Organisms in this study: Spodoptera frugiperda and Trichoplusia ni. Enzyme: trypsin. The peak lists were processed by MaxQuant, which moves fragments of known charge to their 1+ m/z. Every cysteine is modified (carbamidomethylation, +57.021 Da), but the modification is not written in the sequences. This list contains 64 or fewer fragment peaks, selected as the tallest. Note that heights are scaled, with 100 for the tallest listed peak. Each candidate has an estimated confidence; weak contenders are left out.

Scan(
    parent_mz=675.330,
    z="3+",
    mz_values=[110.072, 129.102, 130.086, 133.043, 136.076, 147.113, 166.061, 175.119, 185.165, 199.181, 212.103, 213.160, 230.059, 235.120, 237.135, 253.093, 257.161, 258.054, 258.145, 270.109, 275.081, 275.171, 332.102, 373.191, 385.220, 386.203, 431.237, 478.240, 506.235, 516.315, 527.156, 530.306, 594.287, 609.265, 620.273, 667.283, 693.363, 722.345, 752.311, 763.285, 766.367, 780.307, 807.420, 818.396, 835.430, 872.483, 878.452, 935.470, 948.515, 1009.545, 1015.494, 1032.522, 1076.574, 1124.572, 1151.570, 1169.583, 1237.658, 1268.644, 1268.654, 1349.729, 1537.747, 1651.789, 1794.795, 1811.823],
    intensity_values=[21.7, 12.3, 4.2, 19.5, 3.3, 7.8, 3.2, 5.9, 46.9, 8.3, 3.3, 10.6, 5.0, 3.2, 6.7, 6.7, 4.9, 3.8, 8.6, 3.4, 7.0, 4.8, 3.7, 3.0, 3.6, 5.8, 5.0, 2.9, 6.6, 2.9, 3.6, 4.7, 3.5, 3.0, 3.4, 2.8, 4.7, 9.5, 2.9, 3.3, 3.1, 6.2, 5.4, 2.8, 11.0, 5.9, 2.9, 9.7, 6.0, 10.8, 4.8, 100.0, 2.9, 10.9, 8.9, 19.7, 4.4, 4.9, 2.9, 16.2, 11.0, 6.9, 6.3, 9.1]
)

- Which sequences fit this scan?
  LVCNGPDVHPGANYVQQR
Est. probability: 0.99

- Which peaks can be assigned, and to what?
  - 110.072: H immonium
- 133.043: C(cam) immonium
- 136.076: Y immonium
- 175.119: y1
- 185.165: a2
- 213.160: b2
- 235.120: internal HP
- 237.135: internal VH
- 270.109: internal GPD
- 275.081: internal CN
- 332.102: internal CNG
- 373.191: b3
- 431.237: y3
- 530.306: y4
- 693.363: y5
- 878.452: y7
- 935.470: y8
- 1015.494: y9-NH3
- 1032.522: y9
- 1169.583: y10
- 1268.654: y11
- 1537.747: y14
- 1651.789: y15
- 1794.795: y16-NH3
- 1811.823: y16

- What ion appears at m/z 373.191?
  m/z 373.191 represents b3, namely the first 3 residues (LVC), charge 1+.

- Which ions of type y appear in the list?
  y1, y3, y4, y5, y7, y8, y9, y10, y11, y14, y15 and y16.

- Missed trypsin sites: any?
  Zero missed sites.

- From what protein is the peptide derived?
  DNA-directed RNA polymerase subunit (LOC118275698, A0A9R0DDX0, Spodoptera frugiperda), residues 409 to 426; number of other genes with the same peptide: 1.